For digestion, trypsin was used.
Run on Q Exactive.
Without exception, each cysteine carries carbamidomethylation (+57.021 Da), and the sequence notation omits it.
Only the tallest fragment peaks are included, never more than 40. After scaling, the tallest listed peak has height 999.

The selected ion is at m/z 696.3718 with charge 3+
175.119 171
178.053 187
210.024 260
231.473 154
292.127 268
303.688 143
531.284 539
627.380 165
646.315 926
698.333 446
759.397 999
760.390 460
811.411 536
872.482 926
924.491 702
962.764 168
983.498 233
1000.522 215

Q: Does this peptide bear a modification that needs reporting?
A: None to report.

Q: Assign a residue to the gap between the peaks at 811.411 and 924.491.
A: The gap is 113.080, which matches leucine or isoleucine (L/I), residue mass 113.084.

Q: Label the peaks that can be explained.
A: y1 175.119 | internal YQ 292.127 | y4 531.284 | y5 646.315 | b6 698.333 | y6 759.397 | b7 811.411 | y7 872.482 | b8 924.491 | y8-17 983.498 | y8 1000.522

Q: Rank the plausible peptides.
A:
1. KDIDPELLYQLIDVQER: 99%

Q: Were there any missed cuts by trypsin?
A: 1 left uncut: after K1.

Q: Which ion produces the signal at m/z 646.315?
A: The identity of the m/z 646.315 peak is y5: the last 5 residues (DVQER), charge 1+.

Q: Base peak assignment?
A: m/z 759.397 is identified as y6, representing the last 6 residues (IDVQER), charge 1+.

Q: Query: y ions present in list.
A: y1, y4, y5, y6, y7 and y8.